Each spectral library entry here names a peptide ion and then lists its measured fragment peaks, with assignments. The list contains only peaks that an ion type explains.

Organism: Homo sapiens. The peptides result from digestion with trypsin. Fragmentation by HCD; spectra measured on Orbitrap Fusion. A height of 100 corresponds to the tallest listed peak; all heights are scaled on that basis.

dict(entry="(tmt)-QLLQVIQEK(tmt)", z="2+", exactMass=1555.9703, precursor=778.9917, peak_list=[(230.170,100,"cleaved tag"),(242.150,7,"LQ internal"),(330.232,25,"a_1"),(355.236,6,"LLQ internal"),(358.228,70,"b_1"),(376.275,36,"y_1"),(443.318,13,"a_2"),(454.301,7,"LLQV internal"),(471.313,54,"b_2"),(505.319,22,"y_2"),(556.403,6,"a_3"),(584.396,37,"b_3"),(633.376,35,"y_3"),(684.462,8,"a_4"),(712.454,61,"b_4"),(746.460,35,"y_4"),(770.478,12,"prec-NH3++"),(783.530,6,"a_5"),(811.521,36,"b_5"),(845.527,23,"y_5"),(924.605,17,"b_6"),(956.557,7,"y_6-NH3"),(973.592,17,"y_6"),(1086.675,18,"y_7"),(1181.705,8,"b_8"),(1199.751,18,"y_8")])
How sure: very high, 99%

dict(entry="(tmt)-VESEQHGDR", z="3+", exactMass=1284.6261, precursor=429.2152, peak_list=[(158.092,13,"y_1-NH3"),(175.119,87,"y_1"),(195.088,9,"HG internal"),(230.170,32,"cleaved tag"),(242.616,38,"y_4++"),(290.148,6,"y_2"),(297.641,10,"y_5-H2O++"),(298.133,24,"y_5-NH3++"),(301.242,16,"a_1"),(310.114,5,"HGD internal"),(329.238,40,"b_1"),(330.141,7,"y_3-NH3"),(347.167,100,"y_3"),(423.540,9,"prec-NH3+++"),(458.280,62,"b_2"),(467.199,6,"y_4-NH3"),(484.226,58,"y_4"),(517.317,15,"a_3"),(527.301,22,"b_3-H2O"),(545.312,54,"b_3"),(595.262,21,"y_5-NH3"),(612.284,9,"y_5"),(646.362,33,"a_4"),(656.345,6,"b_4-H2O"),(674.355,46,"b_4"),(774.418,8,"a_5"),(802.411,16,"b_5")])
How sure: very high, 99%